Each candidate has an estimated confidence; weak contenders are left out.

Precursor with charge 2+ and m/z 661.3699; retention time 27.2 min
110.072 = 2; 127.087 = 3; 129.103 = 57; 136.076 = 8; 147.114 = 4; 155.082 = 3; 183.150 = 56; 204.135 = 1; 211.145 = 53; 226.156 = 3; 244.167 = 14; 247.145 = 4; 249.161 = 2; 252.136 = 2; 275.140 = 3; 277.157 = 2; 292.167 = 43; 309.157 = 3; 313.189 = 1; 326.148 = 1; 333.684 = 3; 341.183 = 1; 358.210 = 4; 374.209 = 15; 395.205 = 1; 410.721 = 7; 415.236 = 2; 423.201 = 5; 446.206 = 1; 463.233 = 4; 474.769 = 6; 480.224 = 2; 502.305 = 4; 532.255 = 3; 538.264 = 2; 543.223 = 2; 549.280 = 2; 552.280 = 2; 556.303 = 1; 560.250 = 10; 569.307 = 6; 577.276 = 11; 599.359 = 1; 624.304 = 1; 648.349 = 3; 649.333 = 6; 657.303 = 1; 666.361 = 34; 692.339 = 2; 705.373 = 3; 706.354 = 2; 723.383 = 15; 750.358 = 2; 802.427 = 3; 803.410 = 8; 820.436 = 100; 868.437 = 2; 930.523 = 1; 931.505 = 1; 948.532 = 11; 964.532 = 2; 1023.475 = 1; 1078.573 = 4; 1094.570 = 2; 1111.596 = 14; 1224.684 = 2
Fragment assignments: y1 147.114; y2 244.167; y3 358.210; y5 569.307; y6 666.361; y6++ 333.684; y7 723.383; y8 820.436; y8++ 410.721; y9 948.532; y9++ 474.769; y10 1111.596; y10++ 556.303; y11 1224.684; b2 211.145; b3 374.209; b4 502.305; b5 599.359; b9 964.532; b10 1078.573; y1-H2O 129.103; y2-H2O 226.156; y3-NH3 341.183; y5-NH3 552.280; y6-NH3 649.333; y7-NH3 706.354; y8-NH3 803.410; y9-NH3 931.505; y10-NH3 1094.570; a2 183.150; PG-CO internal 127.087; PG internal 155.082; IY-CO internal 249.161; PGP internal 252.136; IY internal 277.157; YK internal 292.167; PPN internal 309.157; PNN internal 326.148; PPNN internal 423.201; PGPPN internal 463.233; PGPPNN internal 577.276; imm Y 136.076
Call: PIYKPGPPNNPK
Reliability: near certain
Modifications: none | Molecular formula: C62H96N16O16 | Mass error: +4.7 ppm | Organism: Homo sapiens

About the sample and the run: Species: Homo sapiens. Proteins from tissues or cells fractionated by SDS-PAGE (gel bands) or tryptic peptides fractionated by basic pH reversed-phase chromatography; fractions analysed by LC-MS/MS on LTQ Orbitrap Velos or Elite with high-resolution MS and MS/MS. Experimental condition: clinical group: histologically normal; time: adult; material: heart; extract: basic reversed-phase peptide fractionation; method: basic reversed-phase fractionation, LTQ Orbitrap Velos; fraction: 13. Fragmentation by HCD.